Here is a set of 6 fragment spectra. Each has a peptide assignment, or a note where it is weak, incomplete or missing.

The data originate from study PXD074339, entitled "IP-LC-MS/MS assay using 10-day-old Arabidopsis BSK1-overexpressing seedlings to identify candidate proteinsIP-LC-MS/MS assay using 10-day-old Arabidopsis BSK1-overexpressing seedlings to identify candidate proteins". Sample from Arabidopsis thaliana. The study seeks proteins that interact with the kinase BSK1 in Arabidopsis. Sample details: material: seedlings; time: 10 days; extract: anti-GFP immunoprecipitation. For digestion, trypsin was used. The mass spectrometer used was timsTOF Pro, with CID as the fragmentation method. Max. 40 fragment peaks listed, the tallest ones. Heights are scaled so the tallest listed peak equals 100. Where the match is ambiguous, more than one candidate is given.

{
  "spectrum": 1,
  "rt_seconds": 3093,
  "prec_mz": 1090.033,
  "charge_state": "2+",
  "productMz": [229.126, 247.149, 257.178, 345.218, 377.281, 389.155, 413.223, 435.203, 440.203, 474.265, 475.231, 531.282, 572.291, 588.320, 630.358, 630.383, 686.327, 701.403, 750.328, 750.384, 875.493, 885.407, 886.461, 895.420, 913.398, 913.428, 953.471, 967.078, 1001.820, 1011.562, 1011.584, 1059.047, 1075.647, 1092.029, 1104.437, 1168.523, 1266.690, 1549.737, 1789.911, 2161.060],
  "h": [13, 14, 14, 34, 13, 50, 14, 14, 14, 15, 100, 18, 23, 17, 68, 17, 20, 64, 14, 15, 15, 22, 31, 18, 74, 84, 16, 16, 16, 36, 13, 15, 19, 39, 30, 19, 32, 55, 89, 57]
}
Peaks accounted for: 345.22 (y3); 474.27 (y4); 531.28 (y5); 630.36 (y6); 701.40 (y7); 1011.56 (y10); 1266.69 (y13); 750.33 (b7); 913.40 (b8); 1168.52 (b11); 1549.74 (b15); 229.13 (y2-NH3); 885.41 (a8)
Proposed peptide: GITGYEEYPASPNVAVGEVNL (strong)
Modifications: none | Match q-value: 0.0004 | Specificity: one end was not made by the enzyme | Order not fixed by the main ion series: G1-E7, P9-S11, P12-V14, V19-L21

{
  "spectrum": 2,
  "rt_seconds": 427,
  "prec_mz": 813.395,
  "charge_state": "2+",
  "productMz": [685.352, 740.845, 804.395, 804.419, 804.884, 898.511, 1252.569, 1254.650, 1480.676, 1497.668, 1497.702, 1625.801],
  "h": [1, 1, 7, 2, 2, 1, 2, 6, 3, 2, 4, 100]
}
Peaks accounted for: 1254.65 (y10); 1497.70 (y12); 1252.57 (b11); 1480.68 (y12-NH3); 740.85 (y12-NH3^2); 804.40 (precursor-H2O^2); 804.88 (precursor-NH3^2)
Proposed peptide: AGQN[Deamidated]GYHHRTELNK (weak)

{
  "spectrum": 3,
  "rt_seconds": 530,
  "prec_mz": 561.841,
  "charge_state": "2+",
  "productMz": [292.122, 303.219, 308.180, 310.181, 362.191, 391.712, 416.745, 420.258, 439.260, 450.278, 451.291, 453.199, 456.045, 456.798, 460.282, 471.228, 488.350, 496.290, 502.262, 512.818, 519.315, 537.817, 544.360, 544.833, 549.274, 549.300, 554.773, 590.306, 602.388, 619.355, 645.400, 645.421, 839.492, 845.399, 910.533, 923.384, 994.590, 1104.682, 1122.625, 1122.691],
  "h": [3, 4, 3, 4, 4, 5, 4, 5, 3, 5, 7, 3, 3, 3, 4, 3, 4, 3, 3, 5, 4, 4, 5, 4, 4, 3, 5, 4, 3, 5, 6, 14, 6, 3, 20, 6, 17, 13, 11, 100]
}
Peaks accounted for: 303.22 (y2); 544.36 (y4); 645.40 (y5); 839.49 (y6); 420.26 (y6^2); 910.53 (y7); 1122.69 (precursor)
Proposed peptide: VLAH[Carbamidomethyl]TQIRK (weak)

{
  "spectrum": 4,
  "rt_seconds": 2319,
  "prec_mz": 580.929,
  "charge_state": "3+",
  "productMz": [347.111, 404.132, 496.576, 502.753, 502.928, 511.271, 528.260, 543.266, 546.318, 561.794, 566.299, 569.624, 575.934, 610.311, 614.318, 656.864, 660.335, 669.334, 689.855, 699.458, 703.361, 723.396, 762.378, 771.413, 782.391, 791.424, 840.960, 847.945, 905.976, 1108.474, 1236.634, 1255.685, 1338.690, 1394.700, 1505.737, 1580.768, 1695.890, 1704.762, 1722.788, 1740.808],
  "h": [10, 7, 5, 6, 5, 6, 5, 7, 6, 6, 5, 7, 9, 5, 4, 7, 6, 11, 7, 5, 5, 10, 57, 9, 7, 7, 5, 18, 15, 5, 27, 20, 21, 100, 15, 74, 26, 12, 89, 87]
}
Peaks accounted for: 511.27 (y7^2); 561.79 (y8^2); 1236.63 (y9); 669.33 (y10^2); 1394.70 (y11); 762.38 (y12^2); 1580.77 (y13); 347.11 (b3); 404.13 (b4); 546.32 (y4-H2O); 502.75 (y7-NH3^2); 610.31 (y9-NH3^2); 660.34 (y10-H2O^2); 1505.74 (y12-H2O); 1740.81 (precursor)
Proposed peptide: C[Carbamidomethyl]GEGTNTWDRFELR (very strong)
Modifications: carbamidomethylation on C1 | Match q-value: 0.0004 | Specificity: one end was not made by the enzyme | Order not fixed by the main ion series: W8-R14

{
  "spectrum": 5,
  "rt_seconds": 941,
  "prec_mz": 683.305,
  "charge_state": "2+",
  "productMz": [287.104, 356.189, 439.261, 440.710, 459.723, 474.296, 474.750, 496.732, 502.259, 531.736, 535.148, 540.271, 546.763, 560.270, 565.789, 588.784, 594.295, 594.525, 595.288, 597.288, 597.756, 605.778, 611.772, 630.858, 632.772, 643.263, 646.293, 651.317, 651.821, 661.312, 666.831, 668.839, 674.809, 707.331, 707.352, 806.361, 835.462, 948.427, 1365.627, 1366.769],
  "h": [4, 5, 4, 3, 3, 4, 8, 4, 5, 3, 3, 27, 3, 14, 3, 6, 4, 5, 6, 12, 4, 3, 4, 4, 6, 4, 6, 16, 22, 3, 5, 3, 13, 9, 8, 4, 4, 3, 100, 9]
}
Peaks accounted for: 560.27 (y4); 707.33 (y5); 540.27 (y8^2); 597.29 (y9^2); 287.10 (b2); 806.36 (b6); 588.78 (y9-NH3^2); 595.29 (b5-CH4SO); 651.32 (precursor-CH4SO^2); 674.81 (precursor-NH3^2); 1365.63 (precursor); 651.82 (precursor-CH4SO^2 M+1)
Proposed peptide: [Carbamidomethyl]-DNPM[Oxidation]KFPC[Carbamidomethyl]QR (very weak); alternatively D[Carbamidomethyl]NPM[Oxidation]KFPC[Carbamidomethyl]QR (very weak)
The fragments leave the site open.

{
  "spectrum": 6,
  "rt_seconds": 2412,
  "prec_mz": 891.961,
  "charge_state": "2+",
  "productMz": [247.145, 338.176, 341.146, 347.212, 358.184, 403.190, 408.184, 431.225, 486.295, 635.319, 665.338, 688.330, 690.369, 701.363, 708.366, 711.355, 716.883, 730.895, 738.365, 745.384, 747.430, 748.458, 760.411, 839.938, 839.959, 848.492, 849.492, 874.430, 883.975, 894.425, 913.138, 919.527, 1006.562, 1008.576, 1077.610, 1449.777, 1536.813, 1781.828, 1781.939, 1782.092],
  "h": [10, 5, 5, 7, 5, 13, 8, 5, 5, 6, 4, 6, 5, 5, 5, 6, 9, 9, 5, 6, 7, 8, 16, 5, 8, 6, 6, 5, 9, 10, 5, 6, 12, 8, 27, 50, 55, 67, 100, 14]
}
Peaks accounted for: 347.21 (y3); 747.43 (y7); 848.49 (y8); 919.53 (y9); 1006.56 (y10); 1077.61 (y11); 1449.78 (y15); 1536.81 (y16); 247.15 (b2); 431.23 (b4); 716.88 (y15-NH3^2); 688.33 (b7-H2O); 849.49 (y8 M+1)
Proposed peptide: FVSPSSTASATTSVLTAR (strong)
Modifications: none | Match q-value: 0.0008 | Specificity: one end was not made by the enzyme | Order not fixed by the main ion series: F1-V2, S5-T7, T12-L15, T16-R18